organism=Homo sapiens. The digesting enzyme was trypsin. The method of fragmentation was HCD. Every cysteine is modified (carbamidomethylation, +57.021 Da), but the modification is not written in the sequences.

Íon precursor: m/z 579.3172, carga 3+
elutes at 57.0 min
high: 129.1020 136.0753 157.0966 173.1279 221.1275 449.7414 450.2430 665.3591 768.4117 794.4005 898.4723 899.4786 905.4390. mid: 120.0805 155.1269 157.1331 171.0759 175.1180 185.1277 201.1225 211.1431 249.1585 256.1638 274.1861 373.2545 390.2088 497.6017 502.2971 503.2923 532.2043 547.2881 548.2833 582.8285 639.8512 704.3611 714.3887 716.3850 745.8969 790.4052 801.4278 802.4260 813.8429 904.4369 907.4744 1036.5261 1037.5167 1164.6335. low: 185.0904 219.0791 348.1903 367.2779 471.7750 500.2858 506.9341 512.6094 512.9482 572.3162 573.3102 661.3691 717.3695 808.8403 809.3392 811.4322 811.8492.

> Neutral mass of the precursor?
That works out to 1734.930 Da: (m/z − 1.00728) × 3.

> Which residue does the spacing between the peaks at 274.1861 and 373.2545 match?
The separation is 99.0684, consistent with valine (V) at residue mass 99.0684.

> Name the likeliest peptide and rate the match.
SLKGWKEIEYEVVR [high, 99%]

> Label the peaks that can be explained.
136.08  imm(Y)
173.13  a2
175.12  y1
201.12  b2
274.19  y2
373.25  y3
471.78  b8++
502.30  y4
512.61  y12+++
572.32  b5
573.31  p-H2O+++
665.36  y5
704.36  y11++
768.41  y12++
794.40  y6
1036.53  y8